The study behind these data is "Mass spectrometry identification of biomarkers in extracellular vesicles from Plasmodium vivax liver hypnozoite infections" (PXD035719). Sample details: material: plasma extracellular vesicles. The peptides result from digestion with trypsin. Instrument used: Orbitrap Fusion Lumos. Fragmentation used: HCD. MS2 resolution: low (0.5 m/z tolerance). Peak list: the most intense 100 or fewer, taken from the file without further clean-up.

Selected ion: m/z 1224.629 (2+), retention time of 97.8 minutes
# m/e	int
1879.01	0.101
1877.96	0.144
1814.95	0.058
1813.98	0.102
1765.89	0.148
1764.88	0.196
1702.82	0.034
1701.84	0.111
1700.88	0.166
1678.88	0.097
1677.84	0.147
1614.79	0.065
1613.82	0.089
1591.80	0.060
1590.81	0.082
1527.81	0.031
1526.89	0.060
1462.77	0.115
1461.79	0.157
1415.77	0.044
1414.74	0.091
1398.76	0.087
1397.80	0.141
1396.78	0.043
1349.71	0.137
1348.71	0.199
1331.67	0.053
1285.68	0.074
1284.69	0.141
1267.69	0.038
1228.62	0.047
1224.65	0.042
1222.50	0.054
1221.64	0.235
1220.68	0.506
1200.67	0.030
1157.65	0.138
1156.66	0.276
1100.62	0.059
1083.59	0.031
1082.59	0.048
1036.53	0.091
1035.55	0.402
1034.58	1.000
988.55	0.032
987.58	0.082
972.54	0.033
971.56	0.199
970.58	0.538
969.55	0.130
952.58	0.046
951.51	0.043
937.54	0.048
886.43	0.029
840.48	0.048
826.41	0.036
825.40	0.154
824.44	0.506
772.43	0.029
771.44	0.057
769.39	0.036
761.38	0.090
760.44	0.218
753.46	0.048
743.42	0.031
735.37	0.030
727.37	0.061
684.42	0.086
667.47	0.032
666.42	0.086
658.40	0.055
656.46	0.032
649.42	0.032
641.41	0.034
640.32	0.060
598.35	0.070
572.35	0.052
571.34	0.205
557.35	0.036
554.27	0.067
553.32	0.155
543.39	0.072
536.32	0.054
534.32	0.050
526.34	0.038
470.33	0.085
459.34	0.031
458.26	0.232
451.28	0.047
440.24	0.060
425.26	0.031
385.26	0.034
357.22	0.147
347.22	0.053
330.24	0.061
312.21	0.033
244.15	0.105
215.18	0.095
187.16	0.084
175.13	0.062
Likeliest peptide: TIDQILSSELQWPLPEM(+15.99)YLR (confidence 99%)
Mods: oxidation on M17 | Molecular formula: C111H174N26O34S | Theoretical neutral mass: 2447.2406 Da | Explained intensity: 72% | Cleavages seen: 17 of 19 | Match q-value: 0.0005 | Measured neutral mass: 2447.243 Da | Order not fixed by the main ion series: T1-I2, Y18-L19
Assigned peaks:
175.13 y1+ +R
451.28 y3+ +YL
598.35 y4+ +M(+15.99)
727.37 y5+ +E
824.44 y6+ +P
937.54 y7+ +L
1034.58 y8+ +P
1220.68 y9+ +W
1348.71 y10+ +Q
1461.79 y11+ +L
1590.81 y12+ +E
1677.84 y13+ +S
1764.88 y14+ +S
1877.96 y15+ +L
215.18 b2+ +TI
330.24 b3+ +D
458.26 b4+ +Q
571.34 b5+ +I
684.42 b6+ +L
771.44 b7+ +S
987.58 b9+ +SE
1100.62 b10+ +L
1228.62 b11+ +Q
1414.74 b12+ +W
1331.67 y10-NH3+
312.21 b3-H2O+
440.24 b4-H2O+
553.32 b5-H2O+
666.42 b6-H2O+
753.46 b7-H2O+
840.48 b8-H2O+
969.55 b9-H2O+
970.58 b9-NH3+
1082.59 b10-H2O+
1396.78 b12-H2O+
1397.80 b12-NH3+
187.16 a2+
543.39 a5+
656.46 a6+
743.42 a7+
1200.67 a11+
459.34 b4+ 13C
572.35 b5+ 13C
772.43 b7+ 13C
825.40 y6+ 13C
971.56 b9-NH3+ 13C
988.55 b9+ 13C
1035.55 y8+ 13C
1221.64 y9+ 13C
1349.71 y10+ 13C
1398.76 b12-NH3+ 13C
1415.77 b12+ 13C
1462.77 y11+ 13C
1591.80 y12+ 13C
1678.88 y13+ 13C
1765.89 y14+ 13C
1879.01 y15+ 13C